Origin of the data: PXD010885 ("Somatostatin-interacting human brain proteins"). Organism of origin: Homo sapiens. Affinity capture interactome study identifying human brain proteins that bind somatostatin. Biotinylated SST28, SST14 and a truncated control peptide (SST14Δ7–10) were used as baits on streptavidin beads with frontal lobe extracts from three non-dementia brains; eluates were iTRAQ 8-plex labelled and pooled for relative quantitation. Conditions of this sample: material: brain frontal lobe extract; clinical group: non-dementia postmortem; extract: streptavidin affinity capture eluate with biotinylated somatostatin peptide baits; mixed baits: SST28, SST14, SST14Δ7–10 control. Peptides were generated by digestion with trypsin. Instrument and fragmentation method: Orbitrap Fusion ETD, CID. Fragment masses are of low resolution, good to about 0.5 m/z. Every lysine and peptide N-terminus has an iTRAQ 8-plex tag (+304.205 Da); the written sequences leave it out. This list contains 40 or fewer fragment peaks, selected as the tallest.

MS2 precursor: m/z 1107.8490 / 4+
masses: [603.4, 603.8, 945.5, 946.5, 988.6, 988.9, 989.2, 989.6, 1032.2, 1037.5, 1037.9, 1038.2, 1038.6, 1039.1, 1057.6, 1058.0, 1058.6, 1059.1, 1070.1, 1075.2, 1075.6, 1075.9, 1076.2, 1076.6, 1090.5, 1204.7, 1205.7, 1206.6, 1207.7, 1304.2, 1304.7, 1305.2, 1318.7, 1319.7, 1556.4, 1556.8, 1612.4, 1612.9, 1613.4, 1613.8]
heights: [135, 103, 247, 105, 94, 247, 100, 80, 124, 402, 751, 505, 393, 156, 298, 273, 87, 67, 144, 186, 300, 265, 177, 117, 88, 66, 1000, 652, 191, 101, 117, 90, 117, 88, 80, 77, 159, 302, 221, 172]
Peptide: YPSYGLNYYQQKPVALINNQFLPYPYYAK [uncertain]
Measured neutral mass: 4427.367 Da
What each peak is:
ion	m/z
y5	945.5
y7	1205.7
y7 2+	603.4
y8	1318.7
b12 2+	1057.6
b17 2+	1304.7
b22 2+	1612.9
y6-H2O	1090.5
y5 iso1	946.5
y7 iso1	1206.6
y8 iso1	1319.7